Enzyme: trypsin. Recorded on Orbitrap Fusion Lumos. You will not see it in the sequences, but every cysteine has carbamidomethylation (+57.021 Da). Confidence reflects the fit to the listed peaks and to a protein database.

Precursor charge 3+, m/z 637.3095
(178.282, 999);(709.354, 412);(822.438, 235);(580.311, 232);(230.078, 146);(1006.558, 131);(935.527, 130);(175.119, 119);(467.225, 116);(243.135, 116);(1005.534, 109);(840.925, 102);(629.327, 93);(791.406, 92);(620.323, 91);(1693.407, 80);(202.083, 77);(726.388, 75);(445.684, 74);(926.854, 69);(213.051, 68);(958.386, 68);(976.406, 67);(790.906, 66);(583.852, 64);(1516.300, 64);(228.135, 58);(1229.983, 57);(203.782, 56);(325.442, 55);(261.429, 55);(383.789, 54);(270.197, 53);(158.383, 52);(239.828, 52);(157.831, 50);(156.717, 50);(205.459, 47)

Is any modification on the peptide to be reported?
Modifications to report: none.

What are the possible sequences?
DNTENSDKALLEIYER 99%

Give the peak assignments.
y1 175.119
a2 202.083
b2-NH3 213.051
b2 230.078
int LE 243.135
y3 467.225
y4 580.311
y5 709.354
y6 822.438
y14^2 840.925
y7 935.527
b9-NH3 958.386
y8 1006.558

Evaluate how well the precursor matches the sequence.
We calculate m/z 637.3094, so the error is +0.1 ppm.

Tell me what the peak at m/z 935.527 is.
m/z 935.527: y7, the last 7 residues (LLEIYER), charge 1+.

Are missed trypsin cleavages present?
1 skipped, after K8.